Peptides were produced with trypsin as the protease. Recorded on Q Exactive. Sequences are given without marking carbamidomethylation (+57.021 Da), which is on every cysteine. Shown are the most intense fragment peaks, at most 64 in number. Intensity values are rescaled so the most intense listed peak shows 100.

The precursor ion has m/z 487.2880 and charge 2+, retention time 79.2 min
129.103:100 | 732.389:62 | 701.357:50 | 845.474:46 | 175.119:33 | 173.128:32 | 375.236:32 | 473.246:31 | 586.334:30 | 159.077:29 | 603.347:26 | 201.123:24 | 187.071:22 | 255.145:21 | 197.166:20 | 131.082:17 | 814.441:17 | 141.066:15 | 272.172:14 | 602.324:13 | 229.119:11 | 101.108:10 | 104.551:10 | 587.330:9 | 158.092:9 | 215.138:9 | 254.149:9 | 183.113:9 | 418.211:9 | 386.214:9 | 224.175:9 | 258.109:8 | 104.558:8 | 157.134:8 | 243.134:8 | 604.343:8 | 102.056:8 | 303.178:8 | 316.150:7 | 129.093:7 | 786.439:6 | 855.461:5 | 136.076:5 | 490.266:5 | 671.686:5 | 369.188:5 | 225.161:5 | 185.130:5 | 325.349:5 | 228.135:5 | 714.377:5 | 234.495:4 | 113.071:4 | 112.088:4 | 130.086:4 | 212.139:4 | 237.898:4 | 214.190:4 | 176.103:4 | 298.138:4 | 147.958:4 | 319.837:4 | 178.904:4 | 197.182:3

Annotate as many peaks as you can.
101.108 a1
102.056 immonium E
112.088 immonium R-NH3
158.092 y1-NH3
175.119 y1
214.190 a2
224.175 b2-H2O
225.161 b2-NH3
298.138 int(LDS-H2O)
316.150 int(LDS)
375.236 y3
490.266 y4
603.347 y5
714.377 y6-H2O
732.389 y6
845.474 y7

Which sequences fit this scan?
KLELDSIR
Certainty: confident, 99%
Looks chimeric with: ASLDLSNPR/2 at m/z 486.76, with b2 159.077, y2 272.172, y3 386.214, y4 473.246, y5 586.334, y6 701.357, y7 814.441